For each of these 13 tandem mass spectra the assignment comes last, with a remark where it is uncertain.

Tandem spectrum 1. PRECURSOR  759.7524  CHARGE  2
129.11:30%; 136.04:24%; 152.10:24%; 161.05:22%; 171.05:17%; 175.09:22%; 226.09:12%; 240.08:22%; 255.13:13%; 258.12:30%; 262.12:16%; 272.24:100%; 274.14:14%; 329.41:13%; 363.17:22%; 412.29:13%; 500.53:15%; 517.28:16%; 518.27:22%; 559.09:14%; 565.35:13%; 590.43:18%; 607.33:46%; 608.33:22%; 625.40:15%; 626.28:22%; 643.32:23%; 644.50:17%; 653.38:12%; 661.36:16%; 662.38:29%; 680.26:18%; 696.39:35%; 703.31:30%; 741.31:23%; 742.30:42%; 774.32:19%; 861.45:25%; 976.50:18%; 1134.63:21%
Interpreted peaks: no ion series assigned
Possible peptides: no reliable match

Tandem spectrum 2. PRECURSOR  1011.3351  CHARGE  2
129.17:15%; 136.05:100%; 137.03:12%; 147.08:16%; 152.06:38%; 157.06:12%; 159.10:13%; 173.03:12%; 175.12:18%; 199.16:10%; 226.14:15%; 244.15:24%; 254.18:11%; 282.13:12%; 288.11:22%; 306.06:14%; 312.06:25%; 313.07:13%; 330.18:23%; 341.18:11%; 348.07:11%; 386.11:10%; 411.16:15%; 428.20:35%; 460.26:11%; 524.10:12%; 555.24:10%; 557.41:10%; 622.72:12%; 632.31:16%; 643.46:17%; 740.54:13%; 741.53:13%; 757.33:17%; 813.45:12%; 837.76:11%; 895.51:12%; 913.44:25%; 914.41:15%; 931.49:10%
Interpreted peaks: no ion series assigned
Possible peptides: not identified

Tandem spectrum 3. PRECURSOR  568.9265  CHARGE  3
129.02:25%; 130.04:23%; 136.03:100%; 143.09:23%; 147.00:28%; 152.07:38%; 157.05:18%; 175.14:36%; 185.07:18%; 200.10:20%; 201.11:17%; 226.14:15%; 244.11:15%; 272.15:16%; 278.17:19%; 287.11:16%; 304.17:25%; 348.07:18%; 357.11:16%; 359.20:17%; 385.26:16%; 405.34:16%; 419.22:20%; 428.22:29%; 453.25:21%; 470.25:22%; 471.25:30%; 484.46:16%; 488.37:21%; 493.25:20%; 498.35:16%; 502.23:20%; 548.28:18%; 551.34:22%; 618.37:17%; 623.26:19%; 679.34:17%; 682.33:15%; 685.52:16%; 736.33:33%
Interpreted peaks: no ion series assigned
Possible peptides: unidentified

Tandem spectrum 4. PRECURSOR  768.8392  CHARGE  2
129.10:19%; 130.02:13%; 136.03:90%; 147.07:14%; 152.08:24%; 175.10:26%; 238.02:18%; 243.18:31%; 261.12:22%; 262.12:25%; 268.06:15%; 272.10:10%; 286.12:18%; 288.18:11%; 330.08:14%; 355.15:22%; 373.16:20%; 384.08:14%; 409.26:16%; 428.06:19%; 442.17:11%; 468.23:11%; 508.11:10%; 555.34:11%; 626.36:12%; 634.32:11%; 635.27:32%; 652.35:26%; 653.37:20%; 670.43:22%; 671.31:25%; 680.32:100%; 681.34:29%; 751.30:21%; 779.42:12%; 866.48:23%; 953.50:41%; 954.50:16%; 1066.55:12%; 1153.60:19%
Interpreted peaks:
* 175.10 = y1 +R
* 409.26 = y3 +PH
* 680.32 = y6 +PSS
* 779.42 = y7 +V
* 866.48 = y8 +S
* 953.50 = y9 +S
* 1066.55 = y10 +L
* 1153.60 = y11 +S
* 384.08 = b3 +S[Phospho]SE
* 671.31 = b6 +SLS
* 238.02 = b2-NH3
* 286.12 = b3-H3PO4
* 373.16 = b4-H3PO4
* 681.34 = y6 13C
* 954.50 = y9 13C
Possible peptides: {"S[Phospho]SESLSSVPSSPHR": 0.55, "SS[Phospho]ESLSSVPSSPHR": 0.35}
From protein: Protein DOP1B (Dop1b, Q3UHQ6)
Position in protein: 709-722

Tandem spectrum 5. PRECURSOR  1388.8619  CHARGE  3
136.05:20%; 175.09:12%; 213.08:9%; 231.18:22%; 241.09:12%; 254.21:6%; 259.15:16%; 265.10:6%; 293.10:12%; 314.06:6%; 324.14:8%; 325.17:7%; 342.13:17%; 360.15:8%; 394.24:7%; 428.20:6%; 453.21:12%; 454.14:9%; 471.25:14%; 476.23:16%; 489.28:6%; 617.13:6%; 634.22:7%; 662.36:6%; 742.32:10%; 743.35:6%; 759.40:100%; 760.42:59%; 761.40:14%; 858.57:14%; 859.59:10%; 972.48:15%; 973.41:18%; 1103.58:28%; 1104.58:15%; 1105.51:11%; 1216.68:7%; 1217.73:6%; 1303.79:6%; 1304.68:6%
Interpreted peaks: no ion series assigned
Possible peptides: no peptide assigned

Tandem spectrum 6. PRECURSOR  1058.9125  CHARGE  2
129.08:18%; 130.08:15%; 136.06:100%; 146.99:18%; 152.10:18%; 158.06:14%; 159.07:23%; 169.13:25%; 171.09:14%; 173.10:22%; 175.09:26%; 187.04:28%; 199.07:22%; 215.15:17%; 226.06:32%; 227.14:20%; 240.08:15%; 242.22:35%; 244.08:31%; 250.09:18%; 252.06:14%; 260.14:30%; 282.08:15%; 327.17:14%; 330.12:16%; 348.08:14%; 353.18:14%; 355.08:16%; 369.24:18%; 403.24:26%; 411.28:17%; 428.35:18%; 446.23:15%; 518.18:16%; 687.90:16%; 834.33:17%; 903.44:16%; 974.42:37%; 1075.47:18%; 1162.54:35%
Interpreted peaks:
* 175.09 = y1 +R
* 403.24 = y3 +EV
* 518.18 = y4 +D
* 834.33 = y7 +GMQ
* 159.07 = b2 +SA
* 260.14 = b3 +T
* 158.06 = y1-NH3
* 903.44 = y8-H3PO4
* 974.42 = y9-H3PO4
* 1075.47 = y10-H3PO4
* 1162.54 = y11-H3PO4
* 242.22 = b3-H2O
Possible peptides: {"SATLSS[Phospho]TESTAS[Phospho]GMQDEVR": 0.35, "SATLS[Phospho]STESTAS[Phospho]GMQDEVR": 0.25, "SATLSST[Phospho]ESTAS[Phospho]GMQDEVR": 0.20, "SAT[Phospho]LSSTESTAS[Phospho]GMQDEVR": 0.05}
From protein: A-kinase anchor protein 12 (Akap12, Q9WTQ5)
Position in protein: 626-644

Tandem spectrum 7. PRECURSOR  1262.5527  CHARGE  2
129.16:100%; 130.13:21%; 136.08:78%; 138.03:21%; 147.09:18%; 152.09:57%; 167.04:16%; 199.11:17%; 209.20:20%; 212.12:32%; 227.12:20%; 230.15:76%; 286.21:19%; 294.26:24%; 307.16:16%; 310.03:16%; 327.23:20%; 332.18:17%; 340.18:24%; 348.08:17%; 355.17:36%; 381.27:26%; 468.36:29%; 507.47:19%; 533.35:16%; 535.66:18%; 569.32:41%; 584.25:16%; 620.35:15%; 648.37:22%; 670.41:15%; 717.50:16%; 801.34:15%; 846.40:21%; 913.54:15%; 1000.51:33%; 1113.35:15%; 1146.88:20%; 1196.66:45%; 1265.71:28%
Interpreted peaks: no ion series assigned
Possible peptides: no peptide assigned

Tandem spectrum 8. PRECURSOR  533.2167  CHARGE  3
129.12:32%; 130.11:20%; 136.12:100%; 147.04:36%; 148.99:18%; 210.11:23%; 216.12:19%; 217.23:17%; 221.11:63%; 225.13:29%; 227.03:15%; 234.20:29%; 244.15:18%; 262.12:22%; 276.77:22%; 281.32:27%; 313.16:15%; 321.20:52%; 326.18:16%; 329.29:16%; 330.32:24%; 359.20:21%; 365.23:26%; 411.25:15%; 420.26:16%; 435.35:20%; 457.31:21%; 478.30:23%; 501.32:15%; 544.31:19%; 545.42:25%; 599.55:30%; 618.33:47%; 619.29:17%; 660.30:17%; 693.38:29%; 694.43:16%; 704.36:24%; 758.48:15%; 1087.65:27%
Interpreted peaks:
* 147.04 = y1 +K
* 234.20 = y2 +S
* 365.23 = y3 +M
* 478.30 = y4 +L
* 693.38 = y6 +SQ
* 244.15 = b2 +SR
* 411.25 = b3 +S[Phospho]
* 129.12 = y1-H2O
* 545.42 = y10-H3PO4²⁺
* 313.16 = b3-H3PO4
* 216.12 = a2 or y2-H2O
* 694.43 = y6 13C
Possible peptides: {"SRS[Phospho]PS[Phospho]TESQLMSK": 0.45, "SRS[Phospho]PST[Phospho]ESQLMSK": 0.35, "SRS[Phospho]PSTES[Phospho]QLMSK": 0.10}
From protein: Beta-adducin (Add2, Q9QYB8)
Position in protein: 528-540

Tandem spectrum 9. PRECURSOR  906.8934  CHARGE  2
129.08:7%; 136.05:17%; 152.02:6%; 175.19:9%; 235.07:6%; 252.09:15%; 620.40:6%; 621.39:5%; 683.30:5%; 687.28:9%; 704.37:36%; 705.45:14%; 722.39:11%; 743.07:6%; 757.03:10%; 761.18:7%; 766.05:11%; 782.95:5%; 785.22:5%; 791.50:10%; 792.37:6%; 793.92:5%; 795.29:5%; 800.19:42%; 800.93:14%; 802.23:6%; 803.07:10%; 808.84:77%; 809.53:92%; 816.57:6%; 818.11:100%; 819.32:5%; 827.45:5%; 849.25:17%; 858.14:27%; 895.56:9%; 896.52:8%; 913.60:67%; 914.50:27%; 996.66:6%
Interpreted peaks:
* 175.19 = y1 +R
* 620.40 = y6
* 816.57 = y8 +PV
* 913.60 = y9 +P
* 252.09 = b2 +NH
* 895.56 = y9-H2O
* 800.93 = y15-H3PO4²⁺
* 235.07 = b2-NH3
* 621.39 = b6-H3PO4
* 802.23 = b7-H3PO4
* 858.14 = p-H3PO4²⁺
* 914.50 = y9 13C
Possible peptides: {"NHS[Phospho]GSRT[Phospho]PPVALSSSR": 0.55, "NHSGS[Phospho]RT[Phospho]PPVALSSSR": 0.35}
From protein: Serine/arginine repetitive matrix protein 2 (Srrm2, Q8BTI8)
Position in protein: 2050-2065

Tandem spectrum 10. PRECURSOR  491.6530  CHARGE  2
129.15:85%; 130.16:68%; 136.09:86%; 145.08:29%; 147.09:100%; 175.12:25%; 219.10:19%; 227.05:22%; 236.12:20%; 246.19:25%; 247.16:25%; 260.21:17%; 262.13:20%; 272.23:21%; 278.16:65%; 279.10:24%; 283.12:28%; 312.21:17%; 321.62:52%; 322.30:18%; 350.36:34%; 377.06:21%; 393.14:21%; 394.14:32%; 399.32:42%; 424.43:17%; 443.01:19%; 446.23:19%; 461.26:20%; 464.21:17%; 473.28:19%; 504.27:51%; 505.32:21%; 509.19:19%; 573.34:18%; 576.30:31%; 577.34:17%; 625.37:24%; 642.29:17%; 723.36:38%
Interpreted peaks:
* 147.09 = y1 +K
* 278.16 = y2 +M
* 504.27 = y4 +PE
* 145.08 = b2 +SG
* 312.21 = b3 +S[Phospho]
* 129.15 = y1-H2O
* 260.21 = y2-H2O
* 573.34 = y5-H3PO4
* 399.32 = y7-H3PO4²⁺
* 505.32 = y4 13C
Possible peptides: {"SGS[Phospho]S[Phospho]PEMK": 0.90, "S[Phospho]GSS[Phospho]PEMK": 0.05}
Mods: phosphorylation on S3 and phosphorylation on S4
From protein: Serine/arginine repetitive matrix protein 2 (Srrm2, Q8BTI8)
Position in protein: 1554-1561
Order not shown by the fragments: S1-G2, P5-E6

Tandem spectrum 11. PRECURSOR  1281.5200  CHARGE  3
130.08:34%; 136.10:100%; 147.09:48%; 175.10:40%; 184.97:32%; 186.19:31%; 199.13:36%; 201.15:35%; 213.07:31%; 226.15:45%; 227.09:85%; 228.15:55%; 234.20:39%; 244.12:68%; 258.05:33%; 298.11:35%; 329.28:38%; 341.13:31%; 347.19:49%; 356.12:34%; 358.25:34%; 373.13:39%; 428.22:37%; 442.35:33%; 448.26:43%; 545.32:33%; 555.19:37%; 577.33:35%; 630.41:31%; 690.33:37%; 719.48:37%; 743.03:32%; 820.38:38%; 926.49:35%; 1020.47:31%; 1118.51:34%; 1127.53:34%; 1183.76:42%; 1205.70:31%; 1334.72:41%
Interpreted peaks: no ion series assigned
Possible peptides: none found

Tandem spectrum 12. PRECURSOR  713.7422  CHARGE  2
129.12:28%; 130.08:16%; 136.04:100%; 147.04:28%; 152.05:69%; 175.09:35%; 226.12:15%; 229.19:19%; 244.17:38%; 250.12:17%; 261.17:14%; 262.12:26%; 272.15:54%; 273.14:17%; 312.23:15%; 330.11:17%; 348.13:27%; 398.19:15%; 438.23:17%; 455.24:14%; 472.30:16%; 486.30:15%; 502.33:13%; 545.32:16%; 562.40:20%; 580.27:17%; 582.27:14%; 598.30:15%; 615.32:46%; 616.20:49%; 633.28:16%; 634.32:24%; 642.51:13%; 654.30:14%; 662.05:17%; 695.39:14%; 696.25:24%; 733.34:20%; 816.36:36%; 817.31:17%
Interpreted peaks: no ion series assigned
Possible peptides: no reliable match

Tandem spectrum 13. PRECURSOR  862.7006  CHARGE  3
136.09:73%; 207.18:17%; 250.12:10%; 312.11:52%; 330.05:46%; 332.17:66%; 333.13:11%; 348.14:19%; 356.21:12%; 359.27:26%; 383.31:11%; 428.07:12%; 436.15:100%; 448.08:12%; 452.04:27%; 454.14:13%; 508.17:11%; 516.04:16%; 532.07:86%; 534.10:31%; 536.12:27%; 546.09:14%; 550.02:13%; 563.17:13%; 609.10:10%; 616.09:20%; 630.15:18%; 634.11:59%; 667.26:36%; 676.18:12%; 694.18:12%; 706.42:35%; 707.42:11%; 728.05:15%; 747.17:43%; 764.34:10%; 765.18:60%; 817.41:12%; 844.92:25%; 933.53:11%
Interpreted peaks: no ion series assigned
Possible peptides: unidentified

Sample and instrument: The sample analysed here came from Mus musculus. Which instrument? Orbitrap Fusion Lumos. Expect fragment mass errors of up to 0.5 m/z.